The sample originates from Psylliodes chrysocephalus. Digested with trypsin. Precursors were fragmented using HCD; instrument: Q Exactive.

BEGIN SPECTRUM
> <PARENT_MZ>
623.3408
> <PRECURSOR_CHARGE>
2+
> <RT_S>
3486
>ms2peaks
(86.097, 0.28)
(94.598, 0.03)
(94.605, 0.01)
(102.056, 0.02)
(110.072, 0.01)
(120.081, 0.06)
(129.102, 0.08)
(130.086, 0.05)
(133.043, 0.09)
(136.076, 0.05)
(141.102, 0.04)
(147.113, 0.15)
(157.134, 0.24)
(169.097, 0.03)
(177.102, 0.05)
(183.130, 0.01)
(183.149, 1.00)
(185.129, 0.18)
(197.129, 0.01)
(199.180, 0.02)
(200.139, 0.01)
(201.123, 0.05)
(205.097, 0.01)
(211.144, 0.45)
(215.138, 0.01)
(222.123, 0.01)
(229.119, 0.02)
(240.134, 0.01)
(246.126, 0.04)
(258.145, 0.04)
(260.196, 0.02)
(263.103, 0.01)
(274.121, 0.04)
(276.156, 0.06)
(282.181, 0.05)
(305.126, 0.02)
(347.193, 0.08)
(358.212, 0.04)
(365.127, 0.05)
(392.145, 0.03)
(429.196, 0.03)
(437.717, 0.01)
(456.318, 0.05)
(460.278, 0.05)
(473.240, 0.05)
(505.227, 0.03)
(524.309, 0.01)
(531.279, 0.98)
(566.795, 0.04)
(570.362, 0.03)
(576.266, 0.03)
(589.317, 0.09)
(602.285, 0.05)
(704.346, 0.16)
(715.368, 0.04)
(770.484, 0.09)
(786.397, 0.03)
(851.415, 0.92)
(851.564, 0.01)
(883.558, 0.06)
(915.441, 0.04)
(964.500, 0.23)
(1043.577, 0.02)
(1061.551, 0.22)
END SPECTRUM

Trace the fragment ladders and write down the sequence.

A neutral mass of 1244.667 Da follows from the precursor at m/z 623.3408 with charge 2+.

y ions in order from the C-terminus, measured from water plus a proton (19.018):
y1 147.113: +128.095 = K
y2 276.156: +129.043 = E
y3 347.193: +71.037 = A
y4 460.278: +113.085 = L/I
y5 589.317: +129.039 = E
y6 704.346: +115.029 = D
y7 851.415: +147.069 = F
y8 964.500: +113.085 = L/I
y9 1061.551: +97.051 = P
From the last y ion to the whole peptide (MH+): 184.12 = a gap, perhaps A + L/I

With a proton (1.007) as the starting point, the b ladder from the N-terminus reads:
b2 185.129: +184.122 = a gap, perhaps A + L/I
b3 282.181: +97.052 = P
b? 786.397: +504.216 = a gap, left open

That gives [184.122 Da]PLFDELAEK; these steps do not settle the rest. L stands for leucine or isoleucine, which have the same mass.

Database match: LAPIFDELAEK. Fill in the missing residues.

LA weighs 184.121, for the gap of 184.122.
Whole peptide: calculated 1244.665 Da, measured 1244.667.

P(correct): 0.99
Ion assignments:
imm. L/I: 86.097
imm. E: 102.056
imm. F: 120.081
y1-H2O: 129.102
y1-NH3: 130.086
int AP-CO: 141.102
y1: 147.113
a2: 157.134
int AP: 169.097
int PI-CO: 183.149
b2: 185.129
int PI: 211.144
y2-H2O: 258.145
int FD: 263.103
y2: 276.156
b3: 282.181
y3: 347.193
int PIF: 358.212
int FDE: 392.145
int DELA: 429.196
y4: 460.278
int PIFD: 473.240
int IFDE: 505.227
y9++: 531.279
y10++: 566.795
y5: 589.317
int PIFDE: 602.285
y6: 704.346
int PIFDEL: 715.368
b7: 786.397
y7: 851.415
y8: 964.500
y9: 1061.551